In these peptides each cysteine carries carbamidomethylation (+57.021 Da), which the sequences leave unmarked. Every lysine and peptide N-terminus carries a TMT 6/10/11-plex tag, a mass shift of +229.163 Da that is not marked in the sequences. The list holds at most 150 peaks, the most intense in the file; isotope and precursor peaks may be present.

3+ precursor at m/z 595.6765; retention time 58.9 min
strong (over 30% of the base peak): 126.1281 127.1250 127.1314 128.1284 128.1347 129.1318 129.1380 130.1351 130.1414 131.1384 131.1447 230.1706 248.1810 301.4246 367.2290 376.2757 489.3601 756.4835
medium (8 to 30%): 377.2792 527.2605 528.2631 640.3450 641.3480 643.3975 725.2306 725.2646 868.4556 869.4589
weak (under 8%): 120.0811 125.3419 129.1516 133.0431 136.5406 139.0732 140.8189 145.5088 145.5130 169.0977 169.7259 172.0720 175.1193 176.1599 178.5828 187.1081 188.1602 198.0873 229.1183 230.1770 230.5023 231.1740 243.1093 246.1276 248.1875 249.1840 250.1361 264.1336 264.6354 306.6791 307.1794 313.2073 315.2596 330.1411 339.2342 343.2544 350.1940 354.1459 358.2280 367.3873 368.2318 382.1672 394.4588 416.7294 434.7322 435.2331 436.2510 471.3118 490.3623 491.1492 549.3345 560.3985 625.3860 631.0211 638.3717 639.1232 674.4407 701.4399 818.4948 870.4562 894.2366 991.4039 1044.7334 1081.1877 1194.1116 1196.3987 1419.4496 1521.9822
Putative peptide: HCILDVSGNAIK (0.99)
Formula: C72[13C]8H135N19[15N]2O22S | Calculated mass: 1784.0020 Da | Mass error: +3.2 ppm | Explained intensity: 75% | Backbone bonds with an ion: 9 of 11 | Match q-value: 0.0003 | Neutral mass: 1784.008 Da | Order not fixed by the main ion series: L4-D5, S7-G8
Fragment assignments: 376.2757 -> y1; 489.3601 -> y2; 560.3985 -> y3; 674.4407 -> y4; 818.4948 -> y6; 367.2290 -> b1; 527.2605 -> b2; 264.1336 -> b2 2+; 640.3450 -> b3; 868.4556 -> b5; 434.7322 -> b5 2+; 339.2342 -> a1; 243.1093 -> internal GNA; 330.1411 -> internal SGNA; 133.0431 -> imm(C(cam)); 230.1706 -> cleaved tag; 126.1281 -> reporter ion; 127.1250 -> reporter ion; 127.1314 -> reporter ion; 128.1284 -> reporter ion; 128.1347 -> reporter ion; 129.1318 -> reporter ion; 129.1380 -> reporter ion; 130.1351 -> reporter ion; 130.1414 -> reporter ion; 131.1384 -> reporter ion; 131.1447 -> reporter ion; 231.1740 -> cleaved tag iso1; 264.6354 -> b2 2+ iso1; 368.2318 -> b1 iso1; 377.2792 -> y1 iso1; 435.2331 -> b5 2+ iso1; 490.3623 -> y2 iso1; 528.2631 -> b2 iso1; 641.3480 -> b3 iso1; 869.4589 -> b5 iso1; 870.4562 -> b5 iso2

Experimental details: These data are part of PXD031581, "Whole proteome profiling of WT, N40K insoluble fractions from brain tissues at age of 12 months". Source species: Mus musculus. The sample: run type: fraction series; material: hippocampus; time: 12 months of age; extract: RIPA-insoluble fraction (8 M urea, 2% SDS); tmt mix: wild type and N40K transgenic; fraction: 15. The proteins underwent trypsin digestion. How were the spectra acquired? On Q Exactive HF, using HCD.